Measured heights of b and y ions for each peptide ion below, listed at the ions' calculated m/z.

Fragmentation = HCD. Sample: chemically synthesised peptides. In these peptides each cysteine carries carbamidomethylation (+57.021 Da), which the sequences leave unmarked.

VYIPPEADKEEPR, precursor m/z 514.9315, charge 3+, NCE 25
(263.139,0.260) "b2", (272.172,0.060) "y2", (376.223,0.030) "b3", (535.759,0.080) "y9++", (584.286,1.000) "y10++", (640.828,0.300) "y11++"
(722.359,0.040) "y12++", (1070.511,0.050) "y9"

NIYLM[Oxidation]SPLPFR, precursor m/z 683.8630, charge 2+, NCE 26
(175.119,0.050) "y1", (228.134,0.540) "b2", (322.187,0.020) "y2", (391.198,0.470) "b3", (419.240,0.380) "y3", (432.226,0.050) "y7++"
(488.768,0.050) "y8++", (504.282,0.110) "b4", (532.324,0.020) "y4", (570.299,0.320) "y9++", (626.842,0.040) "y10++", (629.377,0.350) "y5"
(651.317,0.050) "b5", (716.409,0.490) "y6", (738.349,0.050) "b6", (863.444,0.590) "y7", (948.486,0.050) "b8", (976.528,0.530) "y8"
(1139.592,1.000) "y9"

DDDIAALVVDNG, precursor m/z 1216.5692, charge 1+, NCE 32
(190.082,0.040) "y2", (231.061,0.050) "b2", (305.109,0.040) "y3", (346.088,0.340) "b3", (404.178,0.040) "y4", (459.172,0.250) "b4"
(530.209,0.410) "b5", (601.246,1.000) "b6", (714.330,0.370) "b7", (813.399,0.080) "b8"

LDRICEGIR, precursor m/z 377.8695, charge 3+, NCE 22
(175.119,0.020) "y1", (229.118,0.010) "b2", (317.652,0.010) "y5++", (329.671,0.020) "b5++", (345.224,0.100) "y3", (385.219,0.020) "b3"
(394.192,0.010) "b6++", (452.245,0.140) "y7++", (474.267,0.090) "y4", (498.303,0.020) "b4", (509.759,1.000) "y8++", (634.298,0.050) "y5"
(658.334,0.020) "b5"

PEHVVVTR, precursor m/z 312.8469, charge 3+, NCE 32
(175.119,0.460) "y1", (182.584,0.090) "b3++", (227.103,0.030) "b2", (232.119,0.020) "b4++", (276.167,0.360) "y2", (355.719,0.060) "y6++"
(364.162,0.810) "b3", (375.235,1.000) "y3", (463.230,0.170) "b4", (474.303,0.560) "y4", (562.298,0.020) "b5", (573.372,0.200) "y5"

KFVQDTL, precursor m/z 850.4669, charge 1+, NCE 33
(132.102,0.080) "y1", (233.150,0.220) "y2", (276.171,0.490) "b2", (348.177,0.100) "y3", (375.239,1.000) "b3", (476.235,0.320) "y4"
(503.298,0.290) "b4", (575.304,0.190) "y5", (618.325,0.810) "b5", (719.372,0.270) "b6", (722.372,0.050) "y6"

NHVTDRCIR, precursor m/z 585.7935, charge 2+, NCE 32
(175.119,0.600) "y1", (252.109,1.000) "b2", (288.203,0.070) "y2", (302.671,0.130) "y4++", (351.178,0.350) "b3", (410.708,0.030) "y6++"
(448.234,0.120) "y3", (452.225,0.050) "b4", (460.243,0.070) "y7++", (528.772,0.230) "y8++", (567.252,0.350) "b5", (604.335,0.540) "y4"
(820.409,0.070) "y6", (883.384,0.060) "b7", (919.478,0.050) "y7", (996.468,0.140) "b8"

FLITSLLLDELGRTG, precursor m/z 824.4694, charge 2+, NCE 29
(177.087,0.030) "y2", (261.160,1.000) "b2", (333.188,0.110) "y3", (374.244,0.170) "b3", (390.210,0.300) "y4", (475.292,0.110) "b4"
(503.294,0.160) "y5", (562.324,0.100) "b5", (632.336,0.230) "y6", (675.408,0.120) "b6", (747.363,0.450) "y7", (788.492,0.070) "b7"
(860.447,0.560) "y8", (901.576,0.020) "b8", (973.531,0.540) "y9", (1086.615,0.200) "y10", (1173.647,0.310) "y11", (1274.695,0.500) "y12"
(1387.779,0.200) "y13", (1471.852,0.010) "b13"

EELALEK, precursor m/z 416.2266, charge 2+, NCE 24
(147.113,0.180) "y1", (259.092,0.090) "b2", (276.155,0.350) "y2", (287.184,0.210) "y5++", (389.239,0.640) "y3", (460.277,1.000) "y4"
(573.361,0.560) "y5", (702.403,0.040) "y6"

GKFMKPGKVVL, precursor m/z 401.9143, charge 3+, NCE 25
(132.102,0.770) "y1", (186.124,0.500) "b2", (231.170,0.070) "y2", (296.667,0.060) "b5++", (306.708,0.700) "y6++", (333.192,0.180) "b3"
(370.755,0.100) "y7++", (464.233,0.280) "b4", (487.286,0.170) "b9++", (509.810,1.000) "y9++", (515.355,0.120) "y5", (536.820,0.450) "b10++"
(592.328,0.120) "b5", (612.408,0.790) "y6", (689.380,0.090) "b6"

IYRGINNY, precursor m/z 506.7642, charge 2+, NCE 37
(182.081,1.000) "y1", (277.155,0.060) "b2", (296.124,0.060) "y2", (359.206,0.050) "b6++", (416.227,0.070) "b7++", (433.256,0.170) "b3"
(490.277,0.150) "b4", (603.361,0.240) "b5", (717.404,0.610) "b6", (736.374,0.170) "y6", (831.447,0.400) "b7", (899.437,0.230) "y7"

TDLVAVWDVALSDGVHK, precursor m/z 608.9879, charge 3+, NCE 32
(147.113,0.240) "y1", (217.082,1.000) "b2", (284.172,0.330) "y2", (330.166,0.830) "b3", (378.206,0.030) "y7++", (413.725,0.070) "y8++"
(429.234,0.150) "b4", (440.262,0.310) "y4", (463.259,0.050) "y9++", (500.271,0.170) "b5", (520.772,0.040) "y10++", (555.289,0.180) "y5"
(599.340,0.130) "b6", (613.812,0.310) "y11++", (642.321,0.840) "y6", (663.346,0.200) "y12++", (698.865,0.240) "y13++", (748.399,0.120) "y14++"
(755.405,0.730) "y7", (804.941,0.060) "y15++", (826.442,0.920) "y8", (900.446,0.060) "b8", (925.510,0.340) "y9", (1040.537,0.540) "y10"
(1226.616,0.370) "y11", (1325.685,0.070) "y12", (1396.722,0.050) "y13"

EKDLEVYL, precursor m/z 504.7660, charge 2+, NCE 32
(132.102,0.940) "y1", (258.145,0.110) "b2", (295.165,1.000) "y2", (373.172,0.140) "b3", (486.256,0.120) "b4", (615.298,0.250) "b5"
(714.367,0.470) "b6", (877.430,0.110) "b7"

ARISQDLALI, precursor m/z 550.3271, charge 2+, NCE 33
(132.102,0.130) "y1", (228.146,0.010) "b2", (245.186,0.200) "y2", (336.177,0.090) "b6++", (392.719,0.050) "b7++", (428.238,0.030) "b8++"
(556.320,0.030) "b5", (671.347,0.500) "b6", (784.431,0.300) "b7", (855.468,1.000) "b8", (968.552,0.170) "b9"